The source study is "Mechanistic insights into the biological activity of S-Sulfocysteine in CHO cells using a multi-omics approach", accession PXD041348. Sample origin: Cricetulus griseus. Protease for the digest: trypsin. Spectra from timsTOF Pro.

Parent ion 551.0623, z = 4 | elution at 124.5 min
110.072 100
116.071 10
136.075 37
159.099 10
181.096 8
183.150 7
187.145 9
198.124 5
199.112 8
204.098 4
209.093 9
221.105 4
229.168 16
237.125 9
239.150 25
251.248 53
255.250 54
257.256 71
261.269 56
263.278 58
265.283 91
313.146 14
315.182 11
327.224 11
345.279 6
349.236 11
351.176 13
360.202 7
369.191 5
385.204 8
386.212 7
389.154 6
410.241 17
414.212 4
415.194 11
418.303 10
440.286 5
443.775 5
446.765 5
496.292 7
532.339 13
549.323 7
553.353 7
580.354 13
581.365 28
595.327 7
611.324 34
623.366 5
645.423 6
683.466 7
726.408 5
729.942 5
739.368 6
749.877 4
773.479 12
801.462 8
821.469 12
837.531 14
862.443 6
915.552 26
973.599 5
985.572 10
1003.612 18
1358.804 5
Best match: [TMTpro]-IYHTIAYLTPLPQPNR [90%]
Elemental formula: C97[13C]7H162N24[15N]2O26 | Mass error: -5.8 ppm | Backbone bonds with an ion: 7 of 15 | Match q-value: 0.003 | Precursor neutral mass: 2200.220 Da | Order not fixed by the main ion series: H3-T4, I5-A6, Y7-T9, P10-L11, P12-Q13, P14-R16
Fragment assignments: 386.21 [y3], 611.32 [y5], 821.47 [y7], 595.33 [y15+++], 418.30 [b1], 581.37 [b2], 410.24 [b4++], 1003.61 [b6], 369.19 [y3-NH3], 801.46 [b4-H2O], 985.57 [b6-H2O], 110.07 [immonium H], 136.08 [immonium Y]